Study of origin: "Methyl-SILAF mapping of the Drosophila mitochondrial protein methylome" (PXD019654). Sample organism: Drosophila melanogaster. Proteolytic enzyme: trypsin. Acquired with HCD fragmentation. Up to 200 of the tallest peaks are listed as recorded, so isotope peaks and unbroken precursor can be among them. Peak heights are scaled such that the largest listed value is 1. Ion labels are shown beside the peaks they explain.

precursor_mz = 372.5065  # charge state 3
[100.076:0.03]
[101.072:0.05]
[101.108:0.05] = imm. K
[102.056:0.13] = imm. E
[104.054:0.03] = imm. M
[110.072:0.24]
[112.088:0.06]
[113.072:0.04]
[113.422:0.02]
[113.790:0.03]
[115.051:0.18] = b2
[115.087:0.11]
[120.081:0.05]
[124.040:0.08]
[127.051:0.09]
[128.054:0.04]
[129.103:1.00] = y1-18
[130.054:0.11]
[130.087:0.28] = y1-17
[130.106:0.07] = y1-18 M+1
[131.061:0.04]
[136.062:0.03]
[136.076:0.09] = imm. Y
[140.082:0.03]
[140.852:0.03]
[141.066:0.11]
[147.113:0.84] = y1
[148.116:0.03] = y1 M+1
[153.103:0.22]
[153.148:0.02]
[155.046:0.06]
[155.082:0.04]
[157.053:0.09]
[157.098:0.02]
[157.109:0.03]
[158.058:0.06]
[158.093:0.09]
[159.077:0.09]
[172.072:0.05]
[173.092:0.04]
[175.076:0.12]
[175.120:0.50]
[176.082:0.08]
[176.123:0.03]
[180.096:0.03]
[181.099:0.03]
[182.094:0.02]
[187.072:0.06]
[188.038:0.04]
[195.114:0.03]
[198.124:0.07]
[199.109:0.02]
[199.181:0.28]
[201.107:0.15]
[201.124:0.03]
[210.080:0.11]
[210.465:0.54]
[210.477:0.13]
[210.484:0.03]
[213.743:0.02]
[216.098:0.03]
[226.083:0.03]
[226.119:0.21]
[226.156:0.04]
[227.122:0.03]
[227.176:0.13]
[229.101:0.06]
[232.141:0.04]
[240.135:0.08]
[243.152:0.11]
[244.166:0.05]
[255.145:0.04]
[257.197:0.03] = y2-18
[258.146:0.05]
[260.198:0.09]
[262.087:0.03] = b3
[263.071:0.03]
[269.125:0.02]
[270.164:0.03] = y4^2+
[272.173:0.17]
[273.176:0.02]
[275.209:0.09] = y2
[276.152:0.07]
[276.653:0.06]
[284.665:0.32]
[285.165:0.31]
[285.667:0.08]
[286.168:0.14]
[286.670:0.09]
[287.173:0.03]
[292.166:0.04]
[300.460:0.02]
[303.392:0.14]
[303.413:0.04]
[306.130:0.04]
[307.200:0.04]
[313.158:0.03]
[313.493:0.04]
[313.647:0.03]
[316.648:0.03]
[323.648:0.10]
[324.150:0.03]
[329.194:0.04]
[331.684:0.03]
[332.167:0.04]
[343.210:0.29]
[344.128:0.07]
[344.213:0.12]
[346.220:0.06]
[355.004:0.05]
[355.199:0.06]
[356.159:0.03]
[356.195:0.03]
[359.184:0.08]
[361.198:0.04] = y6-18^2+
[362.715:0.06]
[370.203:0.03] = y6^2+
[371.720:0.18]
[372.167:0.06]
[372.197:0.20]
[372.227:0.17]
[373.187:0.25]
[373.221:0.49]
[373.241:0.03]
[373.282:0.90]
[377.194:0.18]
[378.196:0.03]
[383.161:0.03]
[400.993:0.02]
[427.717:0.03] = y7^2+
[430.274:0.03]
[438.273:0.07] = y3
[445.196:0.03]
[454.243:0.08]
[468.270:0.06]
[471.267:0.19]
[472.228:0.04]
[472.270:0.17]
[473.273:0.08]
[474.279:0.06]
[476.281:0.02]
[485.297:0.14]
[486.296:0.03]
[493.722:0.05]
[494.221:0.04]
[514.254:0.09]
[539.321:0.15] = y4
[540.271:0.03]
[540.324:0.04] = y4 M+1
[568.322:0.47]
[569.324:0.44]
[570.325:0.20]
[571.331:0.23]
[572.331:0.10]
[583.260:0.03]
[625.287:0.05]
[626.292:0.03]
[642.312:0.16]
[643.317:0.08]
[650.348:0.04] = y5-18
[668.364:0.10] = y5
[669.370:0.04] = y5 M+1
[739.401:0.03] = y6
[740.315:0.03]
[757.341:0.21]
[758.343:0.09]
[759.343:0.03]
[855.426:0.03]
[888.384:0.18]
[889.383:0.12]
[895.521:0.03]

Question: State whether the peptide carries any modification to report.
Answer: Yes, oxidation on M3.

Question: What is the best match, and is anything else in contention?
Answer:
1) GGM(+15.99)DAETYKK: near certain